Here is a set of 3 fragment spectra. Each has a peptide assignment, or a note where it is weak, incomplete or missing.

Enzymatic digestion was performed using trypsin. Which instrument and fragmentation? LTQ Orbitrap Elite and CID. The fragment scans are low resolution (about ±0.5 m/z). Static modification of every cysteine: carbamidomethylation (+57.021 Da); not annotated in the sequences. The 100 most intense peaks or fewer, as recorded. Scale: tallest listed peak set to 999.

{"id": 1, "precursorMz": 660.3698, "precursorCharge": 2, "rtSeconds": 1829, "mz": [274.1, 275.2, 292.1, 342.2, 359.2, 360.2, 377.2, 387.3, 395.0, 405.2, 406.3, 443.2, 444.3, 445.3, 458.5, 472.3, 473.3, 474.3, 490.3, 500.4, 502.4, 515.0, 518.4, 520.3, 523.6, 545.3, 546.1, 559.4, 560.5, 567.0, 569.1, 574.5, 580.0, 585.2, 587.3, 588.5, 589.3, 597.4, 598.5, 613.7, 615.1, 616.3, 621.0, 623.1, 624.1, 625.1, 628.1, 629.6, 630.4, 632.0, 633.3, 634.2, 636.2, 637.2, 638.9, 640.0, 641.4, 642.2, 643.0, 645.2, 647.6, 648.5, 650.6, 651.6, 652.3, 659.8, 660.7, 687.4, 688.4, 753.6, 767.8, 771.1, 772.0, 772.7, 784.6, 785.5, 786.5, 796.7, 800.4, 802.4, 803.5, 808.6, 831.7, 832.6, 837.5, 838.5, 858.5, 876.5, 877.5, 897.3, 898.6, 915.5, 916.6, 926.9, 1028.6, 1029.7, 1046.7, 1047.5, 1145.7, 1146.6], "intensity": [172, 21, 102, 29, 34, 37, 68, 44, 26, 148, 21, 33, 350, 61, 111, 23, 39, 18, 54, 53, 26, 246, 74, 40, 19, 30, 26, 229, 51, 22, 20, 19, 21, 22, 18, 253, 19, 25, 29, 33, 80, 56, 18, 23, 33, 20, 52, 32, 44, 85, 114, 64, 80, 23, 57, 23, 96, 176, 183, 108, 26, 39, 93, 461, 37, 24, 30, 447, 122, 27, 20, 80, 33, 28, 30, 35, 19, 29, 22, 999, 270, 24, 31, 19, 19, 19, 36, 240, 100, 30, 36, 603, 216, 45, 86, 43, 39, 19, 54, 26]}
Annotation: no ion series assigned
Hits: no confident match

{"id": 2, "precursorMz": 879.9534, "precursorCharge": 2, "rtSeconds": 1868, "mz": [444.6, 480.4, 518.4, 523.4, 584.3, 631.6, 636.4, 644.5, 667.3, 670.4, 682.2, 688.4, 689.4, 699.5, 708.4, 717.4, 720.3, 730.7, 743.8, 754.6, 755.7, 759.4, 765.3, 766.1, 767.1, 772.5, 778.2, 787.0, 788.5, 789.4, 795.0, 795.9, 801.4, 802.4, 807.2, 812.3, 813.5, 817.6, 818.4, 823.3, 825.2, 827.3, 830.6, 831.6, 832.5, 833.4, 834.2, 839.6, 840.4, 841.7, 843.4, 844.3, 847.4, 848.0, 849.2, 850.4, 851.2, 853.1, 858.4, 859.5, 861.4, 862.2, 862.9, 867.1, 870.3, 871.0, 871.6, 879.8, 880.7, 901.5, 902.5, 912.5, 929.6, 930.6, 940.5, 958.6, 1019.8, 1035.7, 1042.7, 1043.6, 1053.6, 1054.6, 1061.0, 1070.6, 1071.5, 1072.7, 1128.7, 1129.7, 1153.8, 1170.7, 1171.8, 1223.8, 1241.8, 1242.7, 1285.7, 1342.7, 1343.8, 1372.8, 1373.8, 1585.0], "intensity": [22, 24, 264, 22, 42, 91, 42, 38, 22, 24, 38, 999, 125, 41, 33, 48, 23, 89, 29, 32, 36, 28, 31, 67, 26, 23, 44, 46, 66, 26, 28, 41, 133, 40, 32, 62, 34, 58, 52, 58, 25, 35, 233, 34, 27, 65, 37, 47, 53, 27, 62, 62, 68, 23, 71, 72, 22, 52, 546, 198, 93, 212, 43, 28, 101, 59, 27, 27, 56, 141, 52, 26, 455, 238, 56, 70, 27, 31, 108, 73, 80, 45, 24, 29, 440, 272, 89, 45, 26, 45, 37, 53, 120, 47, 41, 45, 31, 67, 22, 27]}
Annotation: y6 = 631.6, y8 = 830.6, y9 = 901.5, y13 = 1285.7, y14 = 1372.8, b9 = 858.4, b10 = 929.6, b12 = 1128.7, a7 = 688.4, y8 13C = 831.6, b9 13C = 859.5, y9 13C = 902.5, b10 13C = 930.6, b12 13C = 1129.7, y14 13C = 1373.8
Hits:
* GLSESELAAAAQAAGERK | very high

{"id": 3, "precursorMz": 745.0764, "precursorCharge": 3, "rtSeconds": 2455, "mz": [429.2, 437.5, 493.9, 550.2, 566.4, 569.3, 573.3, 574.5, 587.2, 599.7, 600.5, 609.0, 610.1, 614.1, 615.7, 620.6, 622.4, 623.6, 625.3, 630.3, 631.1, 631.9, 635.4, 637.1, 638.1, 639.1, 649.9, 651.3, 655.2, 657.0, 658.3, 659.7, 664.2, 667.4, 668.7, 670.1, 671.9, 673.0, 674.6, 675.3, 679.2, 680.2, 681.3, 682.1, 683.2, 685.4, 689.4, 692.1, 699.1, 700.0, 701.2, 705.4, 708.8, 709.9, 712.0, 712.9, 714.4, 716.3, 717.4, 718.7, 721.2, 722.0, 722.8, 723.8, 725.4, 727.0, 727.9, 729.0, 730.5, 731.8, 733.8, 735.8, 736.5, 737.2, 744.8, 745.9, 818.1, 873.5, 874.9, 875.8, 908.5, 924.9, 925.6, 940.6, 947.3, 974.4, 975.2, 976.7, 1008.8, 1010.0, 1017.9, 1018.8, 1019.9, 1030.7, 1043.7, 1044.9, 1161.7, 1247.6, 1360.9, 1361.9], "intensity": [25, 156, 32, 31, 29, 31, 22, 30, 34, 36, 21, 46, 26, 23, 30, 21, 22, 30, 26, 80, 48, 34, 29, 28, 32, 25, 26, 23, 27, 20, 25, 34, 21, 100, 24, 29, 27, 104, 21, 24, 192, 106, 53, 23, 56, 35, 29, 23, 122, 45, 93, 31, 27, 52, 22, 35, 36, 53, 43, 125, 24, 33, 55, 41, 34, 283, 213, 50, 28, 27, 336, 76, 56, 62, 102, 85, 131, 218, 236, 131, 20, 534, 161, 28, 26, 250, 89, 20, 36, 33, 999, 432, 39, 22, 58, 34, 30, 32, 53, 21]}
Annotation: no ion series assigned
Hits: no confident match